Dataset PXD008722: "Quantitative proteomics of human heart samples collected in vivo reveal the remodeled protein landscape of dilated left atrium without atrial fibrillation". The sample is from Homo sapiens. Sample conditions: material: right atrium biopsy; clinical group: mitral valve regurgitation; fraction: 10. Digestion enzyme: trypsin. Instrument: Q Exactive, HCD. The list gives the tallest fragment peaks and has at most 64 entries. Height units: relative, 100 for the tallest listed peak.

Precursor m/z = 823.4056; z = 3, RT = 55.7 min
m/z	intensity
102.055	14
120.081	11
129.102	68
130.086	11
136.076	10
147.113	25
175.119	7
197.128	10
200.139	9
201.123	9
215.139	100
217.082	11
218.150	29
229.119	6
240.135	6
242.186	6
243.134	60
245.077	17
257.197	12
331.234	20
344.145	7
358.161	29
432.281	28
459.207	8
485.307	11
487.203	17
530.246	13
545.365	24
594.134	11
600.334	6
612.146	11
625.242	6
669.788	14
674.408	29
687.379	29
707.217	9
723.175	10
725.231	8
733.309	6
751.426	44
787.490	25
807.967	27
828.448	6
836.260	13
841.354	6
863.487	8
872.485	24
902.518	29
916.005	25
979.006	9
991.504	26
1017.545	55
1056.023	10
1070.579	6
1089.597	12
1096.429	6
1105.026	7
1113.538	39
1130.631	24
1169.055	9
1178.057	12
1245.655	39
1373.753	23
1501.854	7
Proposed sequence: LEDEC[+47.9847]SELKKDIDDLELTLAK (prob. 0.90)
Modifications: trioxidation on C5 | Share of listed intensity explained: 88% | Cleavages seen: 20 of 20 | Observed mass: 2467.195 Da
Ion assignments: imm(E) (102.055), y1-18 (129.102), y1-17 (130.086), y1 (147.113), y2-18 (200.139), y2-17 (201.123), a2 (215.139), internal SE (217.082), y2 (218.150), internal DI (229.119), internal LK (242.186), b2 (243.134), internal ED (245.077), internal KK (257.197), y3 (331.234), internal DID (344.145), b3 (358.161), y4 (432.281), a4 (459.207), internal LKKD (485.307), b4 (487.203), y5 (545.365), b11^2 (669.788), y6 (674.408), y12^2 (687.379), b6-18 (707.217), b6 (725.231), y13^2 (751.426), y7 (787.490), y14^2 (807.967), b7-18 (836.260), b14^2 (841.354), y15-18^2 (863.487), y15^2 (872.485), y8 (902.518), y16^2 (916.005), y17^2 (991.504), y9 (1017.545), y18^2 (1056.023), y19-17^2 (1105.026), y19^2 (1113.538), y10 (1130.631), y20-18^2 (1169.055), y20^2 (1178.057), y11 (1245.655), y12 (1373.753), y13 (1501.854)